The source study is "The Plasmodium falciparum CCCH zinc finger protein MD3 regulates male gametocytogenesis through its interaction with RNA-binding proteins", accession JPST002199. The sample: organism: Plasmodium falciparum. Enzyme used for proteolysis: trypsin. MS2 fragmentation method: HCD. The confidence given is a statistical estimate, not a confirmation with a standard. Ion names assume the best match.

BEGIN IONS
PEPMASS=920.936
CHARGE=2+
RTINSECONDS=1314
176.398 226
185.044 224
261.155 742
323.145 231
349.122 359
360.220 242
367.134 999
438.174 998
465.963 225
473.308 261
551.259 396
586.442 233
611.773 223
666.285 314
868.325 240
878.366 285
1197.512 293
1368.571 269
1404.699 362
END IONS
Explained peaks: 261.155 [y2 +NK], 360.220 [y3 +V], 473.308 [y4 +L], 367.134 [b3 +DNH], 438.174 [b4 +A], 551.259 [b5 +L], 666.285 [b6 +D], 1368.571 [b12], 349.122 [b3-H2O], 878.366 [b8-NH3], 323.145 [NHA internal]
Proposed peptides:
- DNHALDTQESQELVNK (0.90)
Formula: C75H121N23O31
Intensity explained: 72%
Cleavages seen: 7 of 15
Order not fixed by the main ion series: D1-H3, T7-E12, N15-K16